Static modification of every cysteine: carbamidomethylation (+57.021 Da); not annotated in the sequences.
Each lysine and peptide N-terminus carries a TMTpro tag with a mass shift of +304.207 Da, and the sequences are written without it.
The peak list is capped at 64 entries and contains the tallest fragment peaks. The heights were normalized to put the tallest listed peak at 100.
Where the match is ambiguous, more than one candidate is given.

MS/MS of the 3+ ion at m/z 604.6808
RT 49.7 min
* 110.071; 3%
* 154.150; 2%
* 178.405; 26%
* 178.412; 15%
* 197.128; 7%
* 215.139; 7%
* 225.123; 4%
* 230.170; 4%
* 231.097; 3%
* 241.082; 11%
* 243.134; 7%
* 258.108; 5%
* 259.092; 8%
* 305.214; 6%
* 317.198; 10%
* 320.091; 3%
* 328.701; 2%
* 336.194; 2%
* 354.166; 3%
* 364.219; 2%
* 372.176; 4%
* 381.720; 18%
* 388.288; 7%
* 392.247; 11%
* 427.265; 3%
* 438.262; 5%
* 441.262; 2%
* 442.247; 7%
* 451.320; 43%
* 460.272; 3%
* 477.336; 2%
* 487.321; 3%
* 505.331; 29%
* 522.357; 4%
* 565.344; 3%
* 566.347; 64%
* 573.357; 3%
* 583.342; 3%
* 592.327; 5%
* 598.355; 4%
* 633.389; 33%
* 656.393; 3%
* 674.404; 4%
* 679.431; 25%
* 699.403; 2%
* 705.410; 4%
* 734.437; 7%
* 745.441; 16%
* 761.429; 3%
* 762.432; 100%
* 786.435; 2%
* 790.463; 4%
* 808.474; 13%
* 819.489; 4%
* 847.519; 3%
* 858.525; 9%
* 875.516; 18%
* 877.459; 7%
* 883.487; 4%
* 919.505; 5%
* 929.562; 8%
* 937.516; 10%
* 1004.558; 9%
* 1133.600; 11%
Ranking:
1. SIQEIQ(+0.98)ELDK (prob. 0.99)
Formula: C67[13C]14H136N14[15N]4O27
Theoretical neutral mass: 1811.0173 Da
Precursor error: +1.8 ppm
Explained intensity: 68%
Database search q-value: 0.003
Protein: Rho GDP-dissociation inhibitor 1 (ARHGDIA, P52565)
Residues: 34-43
Precursor neutral mass: 1811.021 Da
Order not shown by the fragments: none
Peak identities:
451.320 → y1
566.347 → y2
679.431 → y3
808.474 → y4
937.516 → y5
392.247 → b1
505.331 → b2
633.389 → b3
762.432 → b4
875.516 → b5
1004.558 → b6
1133.600 → b7
790.463 → y4-H2O
919.505 → y5-H2O
487.321 → b2-H2O
477.336 → a2
734.437 → a4
847.519 → a5
215.139 → EI-CO internal
225.123 → EI-H2O internal
231.097 → Q(+0.98)E-CO internal
241.082 → Q(+0.98)E-H2O internal
243.134 → EI internal
258.108 → QE internal
259.092 → Q(+0.98)E internal
354.166 → EIQ(+0.98)-H2O internal
372.176 → EIQ(+0.98) internal
305.214 → cleaved tag

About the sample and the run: The sample was sourced from Homo sapiens. Conditions of this sample: strain: HCT116; material: cell lysate; extract: soluble fraction after 48-58 °C heat gradient; multiplexed treatments: water control, O-acetyl-ADP-ribose, ADP-ribose, nicotinamide, NAD, AMP (1 mM each). The sample was digested using trypsin. The fragmentation method was HCD, and the measurements were made on Orbitrap Fusion Lumos.